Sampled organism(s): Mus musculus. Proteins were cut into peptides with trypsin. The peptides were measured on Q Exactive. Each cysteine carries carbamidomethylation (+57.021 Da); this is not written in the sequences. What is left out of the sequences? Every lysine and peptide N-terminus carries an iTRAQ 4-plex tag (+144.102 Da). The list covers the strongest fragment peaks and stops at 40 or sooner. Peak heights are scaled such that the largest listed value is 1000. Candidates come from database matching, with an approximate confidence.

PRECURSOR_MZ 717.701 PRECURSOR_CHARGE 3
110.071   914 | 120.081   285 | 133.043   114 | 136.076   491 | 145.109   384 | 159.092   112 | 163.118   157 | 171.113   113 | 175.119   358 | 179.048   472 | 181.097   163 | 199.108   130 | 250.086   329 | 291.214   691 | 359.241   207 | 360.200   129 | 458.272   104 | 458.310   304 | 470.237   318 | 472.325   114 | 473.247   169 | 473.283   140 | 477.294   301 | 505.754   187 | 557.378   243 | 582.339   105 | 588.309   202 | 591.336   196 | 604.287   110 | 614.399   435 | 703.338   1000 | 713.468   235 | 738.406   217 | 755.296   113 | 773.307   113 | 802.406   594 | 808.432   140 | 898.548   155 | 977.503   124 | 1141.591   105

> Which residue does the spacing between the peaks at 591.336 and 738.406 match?
The step is 147.070; phenylalanine (F) has residue mass 147.068 and matches it.

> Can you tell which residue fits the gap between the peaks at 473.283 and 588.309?
Between the peaks lies a gap of 115.026, matching aspartate (D), for which the residue mass is 115.027.

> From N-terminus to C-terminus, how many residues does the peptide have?
15 amino acid residues.

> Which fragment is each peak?
110.071 = immonium H, 120.081 = immonium F, 145.109 = tag ion, 159.092 = immonium W, 291.214 = y1, 360.200 = b2, 470.237 = b7²⁺, 473.283 = b3, 477.294 = y2, 505.754 = b8²⁺, 588.309 = b4, 591.336 = y3, 703.338 = b5, 738.406 = y4, 802.406 = b6, 977.503 = y6-NH3, 1141.591 = y7

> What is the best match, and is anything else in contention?
1) SQLDDVHAFQQFNWK, probability 0.99